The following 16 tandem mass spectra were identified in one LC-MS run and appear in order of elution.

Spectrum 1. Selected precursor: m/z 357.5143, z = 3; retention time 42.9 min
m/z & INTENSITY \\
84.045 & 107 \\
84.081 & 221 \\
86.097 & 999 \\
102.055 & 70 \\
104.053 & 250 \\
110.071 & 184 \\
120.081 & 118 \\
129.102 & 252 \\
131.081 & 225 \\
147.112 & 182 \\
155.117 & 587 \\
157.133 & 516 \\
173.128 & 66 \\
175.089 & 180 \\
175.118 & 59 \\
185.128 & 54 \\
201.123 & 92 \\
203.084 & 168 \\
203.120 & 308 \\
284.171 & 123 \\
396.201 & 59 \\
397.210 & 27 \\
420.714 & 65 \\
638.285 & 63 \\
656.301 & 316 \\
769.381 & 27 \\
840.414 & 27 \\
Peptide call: VMAIEQDHK (prob. 0.99)
Chemical formula: C45H75N13O15S
Theoretical neutral mass: 1069.5226 Da
Precursor mass error: -1.5 ppm
Explained intensity: 77%
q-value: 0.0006
Order not shown by the fragments: V1-M2, E5-D7
Fragment matches:
E-H2O immonium 84.045
K-NH3 immonium 84.081
L/I immonium 86.097
E immonium 102.055
M immonium 104.053
H immonium 110.071
y(1)-H2O 129.102
y(1) 147.112
internal AI-CO 157.133
internal MA-CO 175.089
internal AI 185.128
internal MA 203.084
a(2) 203.120
y(2) 284.171
y(7)²⁺ 420.714
y(5)-H2O 638.285
y(5) 656.301
y(6) 769.381
y(7) 840.414

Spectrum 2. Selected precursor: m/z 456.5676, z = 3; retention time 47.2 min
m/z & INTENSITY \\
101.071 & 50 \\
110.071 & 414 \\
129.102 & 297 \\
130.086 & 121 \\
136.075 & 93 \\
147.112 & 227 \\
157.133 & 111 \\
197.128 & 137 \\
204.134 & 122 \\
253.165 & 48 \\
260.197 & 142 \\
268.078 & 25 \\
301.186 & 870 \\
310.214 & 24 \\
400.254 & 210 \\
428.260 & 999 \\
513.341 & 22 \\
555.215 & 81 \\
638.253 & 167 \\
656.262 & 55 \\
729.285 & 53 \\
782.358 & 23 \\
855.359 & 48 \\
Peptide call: SDHSGATAQIVPGK (prob. 0.99)
Chemical formula: C57H94N18O21
Theoretical neutral mass: 1366.6841 Da
Precursor mass error: -2.3 ppm
Explained intensity: 66%
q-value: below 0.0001
Order not shown by the fragments: S1-A6, A8-Q9
Fragment matches:
Q immonium 101.071
H immonium 110.071
y(1)-H2O 129.102
y(1)-NH3 130.086
y(1) 147.112
internal VP 197.128
y(2) 204.134
y(3) 301.186
internal IVP 310.214
y(4) 400.254
y(5) 513.341
b(6) 555.215
b(7)-H2O 638.253
b(7) 656.262
b(9) 855.359

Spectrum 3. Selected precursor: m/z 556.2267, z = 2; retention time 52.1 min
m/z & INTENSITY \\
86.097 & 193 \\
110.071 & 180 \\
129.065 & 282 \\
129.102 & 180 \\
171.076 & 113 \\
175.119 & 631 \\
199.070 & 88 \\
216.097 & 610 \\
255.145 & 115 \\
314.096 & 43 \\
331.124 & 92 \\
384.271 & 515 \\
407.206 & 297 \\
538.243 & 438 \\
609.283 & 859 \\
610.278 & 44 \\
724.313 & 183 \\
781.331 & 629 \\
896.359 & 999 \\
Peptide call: TNDGDAMTMR (prob. 0.99)
Chemical formula: C41H70N14O18S2
Theoretical neutral mass: 1110.4434 Da
Precursor mass error: -4.1 ppm
Explained intensity: 75%
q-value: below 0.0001
Order not shown by the fragments: T1-N2, T8-M9
Fragment matches:
y(1) 175.119
b(2)-NH3 199.070
b(2) 216.097
b(3)-NH3 314.096
b(3) 331.124
y(3) 407.206
y(4) 538.243
y(5) 609.283
y(6) 724.313
y(7) 781.331
y(8) 896.359

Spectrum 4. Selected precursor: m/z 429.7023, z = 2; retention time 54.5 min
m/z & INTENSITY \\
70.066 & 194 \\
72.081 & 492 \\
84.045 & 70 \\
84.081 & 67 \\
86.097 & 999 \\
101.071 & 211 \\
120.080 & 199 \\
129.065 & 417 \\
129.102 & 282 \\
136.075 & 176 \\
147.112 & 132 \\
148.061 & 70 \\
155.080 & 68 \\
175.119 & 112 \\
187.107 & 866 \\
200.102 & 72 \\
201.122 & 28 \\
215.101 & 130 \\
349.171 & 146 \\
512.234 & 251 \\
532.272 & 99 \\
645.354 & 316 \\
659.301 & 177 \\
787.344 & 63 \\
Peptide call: AGAFYSDK (prob. 0.99)
Chemical formula: C39H55N9O13
Theoretical neutral mass: 857.3919 Da
Precursor mass error: -2.2 ppm
Explained intensity: 38%
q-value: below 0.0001
Order not shown by the fragments: A1-G2, S6-D7
Fragment matches:
K-NH3 immonium 84.081
a(2) 101.071
F immonium 120.080
b(2) 129.065
y(1)-H2O 129.102
Y immonium 136.075
y(1) 147.112
b(3) 200.102
y(3) 349.171
y(4) 512.234
y(5) 659.301

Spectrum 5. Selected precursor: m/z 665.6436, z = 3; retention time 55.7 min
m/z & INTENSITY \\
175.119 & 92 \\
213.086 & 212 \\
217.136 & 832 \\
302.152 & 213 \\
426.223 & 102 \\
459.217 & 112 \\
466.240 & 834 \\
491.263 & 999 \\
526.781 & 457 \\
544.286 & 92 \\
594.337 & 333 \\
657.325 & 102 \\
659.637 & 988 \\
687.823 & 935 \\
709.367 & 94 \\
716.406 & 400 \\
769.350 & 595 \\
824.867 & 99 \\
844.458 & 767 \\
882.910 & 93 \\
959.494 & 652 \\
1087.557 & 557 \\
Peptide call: ETVQYHEGAEAADKGAYR (prob. 0.90)
Chemical formula: C85H127N25O31
Theoretical neutral mass: 1993.9130 Da
Precursor mass error: -2.0 ppm
Explained intensity: 46%
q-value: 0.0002
Order not shown by the fragments: E1-T2, V3-Q4, H6-E10, G15-Y17
Fragment matches:
y(1) 175.119
b(2)-H2O 213.086
y(8)²⁺ 426.223
y(4) 466.240
y(5) 594.337
parent-H2O³⁺ 659.637
y(13)²⁺ 687.823
y(6) 709.367
y(14)²⁺ 769.350
y(15)-NH3²⁺ 824.867
y(16)²⁺ 882.910

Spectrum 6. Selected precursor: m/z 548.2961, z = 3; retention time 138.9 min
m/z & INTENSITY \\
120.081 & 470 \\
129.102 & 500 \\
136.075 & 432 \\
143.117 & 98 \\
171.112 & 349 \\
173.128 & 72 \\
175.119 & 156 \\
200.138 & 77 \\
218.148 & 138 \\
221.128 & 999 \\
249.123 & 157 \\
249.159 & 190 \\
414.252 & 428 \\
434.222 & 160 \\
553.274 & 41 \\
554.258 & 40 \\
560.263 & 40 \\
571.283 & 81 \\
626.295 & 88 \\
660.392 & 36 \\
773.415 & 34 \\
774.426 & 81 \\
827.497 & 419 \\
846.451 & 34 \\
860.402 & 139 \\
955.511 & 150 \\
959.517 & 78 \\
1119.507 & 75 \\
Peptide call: QLGSQGINANILTDAK (prob. 0.90)
Chemical formula: C69H119N21O25
Theoretical neutral mass: 1641.8686 Da
Precursor mass error: -1.3 ppm
Explained intensity: 22%
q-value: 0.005
Order not shown by the fragments: Q1-G6, N8-A9, T13-D14, A15-K16
Fragment matches:
y(1)-H2O 129.102
y(2)-H2O 200.138
y(2) 218.148
y(4) 434.222
b(6)-H2O 553.274
b(6)-NH3 554.258
b(6) 571.283
y(6) 660.392
y(7) 774.426
y(9) 959.517

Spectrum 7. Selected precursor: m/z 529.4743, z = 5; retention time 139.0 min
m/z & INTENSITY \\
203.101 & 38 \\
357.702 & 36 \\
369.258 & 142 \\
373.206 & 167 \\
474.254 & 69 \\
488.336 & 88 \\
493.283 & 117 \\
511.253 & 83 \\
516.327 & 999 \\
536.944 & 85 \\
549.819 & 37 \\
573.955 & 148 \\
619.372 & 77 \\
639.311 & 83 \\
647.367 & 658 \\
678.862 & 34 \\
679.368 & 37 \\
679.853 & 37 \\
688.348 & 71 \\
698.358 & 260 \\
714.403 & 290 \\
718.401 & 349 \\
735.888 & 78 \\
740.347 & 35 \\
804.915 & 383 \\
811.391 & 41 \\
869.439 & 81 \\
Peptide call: RIVFMASTEGGVDIEKVAHETPEK (prob. 0.90)
Chemical formula: C115H187N31O38S
Theoretical neutral mass: 2642.3374 Da
Precursor mass error: -0.9 ppm
Explained intensity: 76%
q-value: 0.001
Order not shown by the fragments: R1-V3, S7-T8, G10-V12, D13-V17, H19-E20, P22-K24
Fragment matches:
b(3) 369.258
y(3) 373.206
y(4) 474.254
a(4) 488.336
b(4) 516.327
y(15)³⁺ 536.944
a(5) 619.372
b(5) 647.367
y(12)²⁺ 698.358
b(6) 718.401
y(6) 740.347
y(15)²⁺ 804.915
y(7) 811.391
y(16)²⁺ 869.439

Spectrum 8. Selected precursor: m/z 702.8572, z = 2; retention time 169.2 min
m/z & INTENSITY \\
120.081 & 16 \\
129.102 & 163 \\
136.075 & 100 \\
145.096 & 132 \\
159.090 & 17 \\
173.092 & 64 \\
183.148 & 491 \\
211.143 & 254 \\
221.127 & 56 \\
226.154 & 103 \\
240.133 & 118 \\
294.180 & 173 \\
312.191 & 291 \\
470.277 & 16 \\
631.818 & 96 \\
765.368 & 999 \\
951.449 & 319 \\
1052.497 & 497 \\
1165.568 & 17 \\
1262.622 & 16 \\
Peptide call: AAPITWPIGC(cam)YR (prob. 0.90)
Chemical formula: C65H97N17O16S
Theoretical neutral mass: 1403.7020 Da
Precursor mass error: -1.5 ppm
Explained intensity: 86%
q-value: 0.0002
Order not shown by the fragments: P7-R12
Fragment matches:
Y immonium 136.075
W immonium 159.090
internal PI-CO 183.148
internal PI 211.143
b(3) 240.133
internal PIT-H2O 294.180
internal PIT 312.191
y(10)²⁺ 631.818
y(6) 765.368
y(7) 951.449
y(8) 1052.497
y(9) 1165.568
y(10) 1262.622

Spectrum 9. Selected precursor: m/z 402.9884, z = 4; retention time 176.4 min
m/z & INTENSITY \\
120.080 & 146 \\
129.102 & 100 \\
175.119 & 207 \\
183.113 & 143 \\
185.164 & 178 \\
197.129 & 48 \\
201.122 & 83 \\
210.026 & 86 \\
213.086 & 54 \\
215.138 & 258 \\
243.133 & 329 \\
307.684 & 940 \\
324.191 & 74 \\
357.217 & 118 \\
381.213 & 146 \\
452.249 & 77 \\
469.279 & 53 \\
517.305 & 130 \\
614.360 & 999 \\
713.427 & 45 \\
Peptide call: EVLGAALELVPDVKR (prob. 0.90)
Chemical formula: C72H125N19O22
Theoretical neutral mass: 1607.9247 Da
Precursor mass error: -0.1 ppm
Explained intensity: 85%
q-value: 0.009
Order not shown by the fragments: E1-L9, D12-K14
Fragment matches:
y(1) 175.119
internal VP 197.129
a(2) 201.122
internal PD 213.086
internal LE-CO 215.138
internal LE 243.133
y(5)²⁺ 307.684
b(3)-H2O 324.191
y(6)²⁺ 357.217
b(4)-H2O 381.213
b(5)-H2O 452.249
y(8)-H2O²⁺ 469.279
y(4) 517.305
y(5) 614.360
y(6) 713.427

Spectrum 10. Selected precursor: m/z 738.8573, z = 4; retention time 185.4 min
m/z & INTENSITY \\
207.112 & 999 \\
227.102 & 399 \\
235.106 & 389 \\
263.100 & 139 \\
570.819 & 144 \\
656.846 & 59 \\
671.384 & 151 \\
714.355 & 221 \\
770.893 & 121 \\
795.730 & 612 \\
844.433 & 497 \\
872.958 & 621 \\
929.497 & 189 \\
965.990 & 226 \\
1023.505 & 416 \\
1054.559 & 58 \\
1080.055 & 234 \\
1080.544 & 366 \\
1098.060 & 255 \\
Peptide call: SFFDAPEIDGSVFIDGDHGFKPGDKVR (prob. 0.90)
Chemical formula: C134H194N34O42
Theoretical neutral mass: 2951.4090 Da
Precursor mass error: -3.0 ppm
Explained intensity: 76%
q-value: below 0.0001
Order not shown by the fragments: S1-F2, F3-A5, P6-E7, G10-V12, G16-D17, H18-K21, P22-R27
Fragment matches:
a(2) 207.112
internal PE 227.102
b(2) 235.106
internal FD 263.100
y(10)²⁺ 570.819
y(12)²⁺ 656.846
y(6) 671.384
y(13)²⁺ 714.355
y(14)²⁺ 770.893
y(22)³⁺ 795.730
y(15)²⁺ 844.433
y(18)²⁺ 965.990
y(19)²⁺ 1023.505
y(20)²⁺ 1080.055

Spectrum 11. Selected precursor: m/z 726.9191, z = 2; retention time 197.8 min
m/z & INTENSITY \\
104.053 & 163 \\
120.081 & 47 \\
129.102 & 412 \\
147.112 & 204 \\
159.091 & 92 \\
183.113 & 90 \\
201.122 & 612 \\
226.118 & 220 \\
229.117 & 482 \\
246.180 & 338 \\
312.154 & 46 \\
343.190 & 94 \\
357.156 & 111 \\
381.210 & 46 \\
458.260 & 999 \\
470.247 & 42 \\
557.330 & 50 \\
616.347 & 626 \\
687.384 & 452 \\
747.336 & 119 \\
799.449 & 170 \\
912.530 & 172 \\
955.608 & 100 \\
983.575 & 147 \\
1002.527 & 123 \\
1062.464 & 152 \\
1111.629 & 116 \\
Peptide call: EVLGAALELVPDVK (prob. 0.99)
Chemical formula: C66H113N15O21
Theoretical neutral mass: 1451.8235 Da
Precursor mass error: +0.1 ppm
Explained intensity: 61%
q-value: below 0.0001
Order not shown by the fragments: E1-V2, G4-A5, E8-L9, P11-D12
Fragment matches:
y(1)-H2O 129.102
y(1) 147.112
a(2) 201.122
b(2) 229.117
y(2) 246.180
internal VPD 312.154
b(4)-H2O 381.210
y(4) 458.260
y(5) 557.330
y(7) 799.449
y(8) 912.530
y(9) 983.575
y(11) 1111.629

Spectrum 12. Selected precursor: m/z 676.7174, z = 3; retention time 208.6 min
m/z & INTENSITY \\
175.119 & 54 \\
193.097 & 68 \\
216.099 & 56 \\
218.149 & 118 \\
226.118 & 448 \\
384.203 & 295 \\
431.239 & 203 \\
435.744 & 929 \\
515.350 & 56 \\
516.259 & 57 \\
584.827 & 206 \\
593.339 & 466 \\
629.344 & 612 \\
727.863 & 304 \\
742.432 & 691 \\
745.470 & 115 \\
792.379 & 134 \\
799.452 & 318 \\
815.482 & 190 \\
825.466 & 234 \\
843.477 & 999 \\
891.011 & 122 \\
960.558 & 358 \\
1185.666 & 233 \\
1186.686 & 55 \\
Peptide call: RVEMLLTPQNTMVALLAK (prob. 0.90)
Chemical formula: C89H158N24O25S2
Theoretical neutral mass: 2027.1271 Da
Precursor mass error: +1.6 ppm
Explained intensity: 66%
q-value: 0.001
Order not shown by the fragments: R1-M4, P8-Q9, N10-T11, M12-V13, A14-L16, A17-K18
Fragment matches:
internal NT 216.099
y(2) 218.149
internal PQ 226.118
y(5) 515.350
b(4) 516.259
y(11)-NH3²⁺ 584.827
y(11)²⁺ 593.339
b(5) 629.344
b(6) 742.432
y(7) 745.470
a(7) 815.482
b(7)-H2O 825.466
b(7) 843.477
y(9) 960.558
y(11) 1185.666

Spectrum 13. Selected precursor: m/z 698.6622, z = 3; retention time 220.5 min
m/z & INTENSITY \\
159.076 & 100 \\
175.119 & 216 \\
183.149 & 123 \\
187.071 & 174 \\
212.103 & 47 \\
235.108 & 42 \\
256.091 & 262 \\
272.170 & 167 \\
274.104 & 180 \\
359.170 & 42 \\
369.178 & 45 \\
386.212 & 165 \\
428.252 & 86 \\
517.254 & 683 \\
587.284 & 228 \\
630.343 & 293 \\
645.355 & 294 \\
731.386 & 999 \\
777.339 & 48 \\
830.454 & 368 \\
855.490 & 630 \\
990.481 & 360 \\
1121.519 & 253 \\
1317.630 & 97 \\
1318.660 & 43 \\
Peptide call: DASLGGEFPVMC(cam)VTLMNPR (prob. 0.99)
Chemical formula: C89H144N24O28S3
Theoretical neutral mass: 2092.9744 Da
Precursor mass error: -4.6 ppm
Explained intensity: 75%
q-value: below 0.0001
Order not shown by the fragments: D1-A2, L4-F8, P9-V10
Fragment matches:
a(2) 159.076
y(1) 175.119
b(2) 187.071
internal NP 212.103
b(3)-H2O 256.091
y(2) 272.170
b(3) 274.104
b(4)-H2O 369.178
y(3) 386.212
y(4) 517.254
y(5) 630.343
y(6) 731.386
b(8) 777.339
y(7) 830.454
y(8) 990.481
y(9) 1121.519
y(11) 1317.630

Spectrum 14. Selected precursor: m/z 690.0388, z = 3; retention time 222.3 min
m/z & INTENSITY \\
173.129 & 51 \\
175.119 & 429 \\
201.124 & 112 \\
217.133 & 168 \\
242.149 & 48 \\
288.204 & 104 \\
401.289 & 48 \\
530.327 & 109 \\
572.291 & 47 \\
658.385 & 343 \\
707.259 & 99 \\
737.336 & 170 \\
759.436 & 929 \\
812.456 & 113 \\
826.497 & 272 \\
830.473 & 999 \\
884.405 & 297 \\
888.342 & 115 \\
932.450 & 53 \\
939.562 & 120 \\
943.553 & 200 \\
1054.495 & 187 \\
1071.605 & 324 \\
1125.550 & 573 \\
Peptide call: AWDHNLFIGALATQELIR (prob. 0.99)
Chemical formula: C95H146N26O26
Theoretical neutral mass: 2067.0902 Da
Precursor mass error: +2.1 ppm
Explained intensity: 82%
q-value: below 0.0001
Order not shown by the fragments: A1-L6
Fragment matches:
y(1) 175.119
internal IGA 242.149
y(2) 288.204
y(3) 401.289
y(4) 530.327
y(5) 658.385
b(6) 737.336
y(6) 759.436
y(7)-H2O 812.456
y(7) 830.473
b(7) 884.405
y(8) 943.553
b(9) 1054.495
y(10) 1071.605
b(10) 1125.550

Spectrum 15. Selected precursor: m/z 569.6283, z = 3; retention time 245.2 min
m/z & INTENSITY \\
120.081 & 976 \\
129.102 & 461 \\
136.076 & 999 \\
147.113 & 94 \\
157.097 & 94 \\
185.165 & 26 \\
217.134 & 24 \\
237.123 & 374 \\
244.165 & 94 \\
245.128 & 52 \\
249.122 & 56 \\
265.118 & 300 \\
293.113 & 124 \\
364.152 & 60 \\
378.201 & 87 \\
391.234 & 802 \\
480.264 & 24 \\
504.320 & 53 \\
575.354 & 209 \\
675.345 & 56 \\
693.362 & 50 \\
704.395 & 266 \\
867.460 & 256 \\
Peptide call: TYLVDTFYEALPFK (prob. 0.99)
Chemical formula: C84H119N15O23
Theoretical neutral mass: 1705.8603 Da
Precursor mass error: +1.6 ppm
Explained intensity: 94%
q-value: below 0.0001
Order not shown by the fragments: T1-Y2, V4-F7, P12-F13
Fragment matches:
F immonium 120.081
y(1)-H2O 129.102
Y immonium 136.076
y(1) 147.113
internal PF-CO 217.134
a(2) 237.123
internal PF 245.128
internal TF 249.122
b(2) 265.118
internal YE 293.113
internal DTF 364.152
b(3) 378.201
y(3) 391.234
y(4) 504.320
y(5) 575.354
y(6) 704.395
y(7) 867.460

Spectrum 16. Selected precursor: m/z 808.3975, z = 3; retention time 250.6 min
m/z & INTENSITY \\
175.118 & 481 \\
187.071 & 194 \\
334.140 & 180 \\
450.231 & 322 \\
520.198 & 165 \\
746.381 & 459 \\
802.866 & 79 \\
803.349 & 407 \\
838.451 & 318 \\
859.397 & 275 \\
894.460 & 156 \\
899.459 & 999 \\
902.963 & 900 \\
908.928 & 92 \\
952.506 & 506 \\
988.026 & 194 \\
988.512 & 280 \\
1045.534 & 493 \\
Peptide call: DAFDAVEALQGEVYRELEGRR (prob. 0.90)
Chemical formula: C104H163N31O36
Theoretical neutral mass: 2422.1877 Da
Precursor mass error: -7.0 ppm
Explained intensity: 62%
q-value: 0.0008
Order not shown by the fragments: D1-A2, A8-L9, Q10-R20
Fragment matches:
y(1) 175.118
b(2) 187.071
b(3) 334.140
b(5) 520.198
y(12)²⁺ 746.381
y(14)²⁺ 838.451
y(15)-NH3²⁺ 894.460
y(15)²⁺ 902.963
y(16)²⁺ 952.506
y(17)²⁺ 988.026
y(18)²⁺ 1045.534

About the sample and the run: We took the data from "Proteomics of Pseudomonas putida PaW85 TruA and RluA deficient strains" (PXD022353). The sample was obtained from Pseudomonas putida KT2440. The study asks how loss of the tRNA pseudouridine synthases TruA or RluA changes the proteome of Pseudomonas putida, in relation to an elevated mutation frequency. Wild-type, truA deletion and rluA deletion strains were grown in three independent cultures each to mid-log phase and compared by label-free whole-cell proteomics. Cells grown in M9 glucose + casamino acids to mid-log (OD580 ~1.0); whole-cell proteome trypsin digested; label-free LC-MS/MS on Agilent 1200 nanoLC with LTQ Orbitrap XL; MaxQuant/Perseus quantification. Recorded for this sample: strain: PaW85 (KT2440 isogenic); material: whole cells; genotype: rluA deletion; medium: M9 glucose + casamino acids; time: mid-log phase. Proteolysis: trypsin. These spectra were measured on LTQ Orbitrap XL.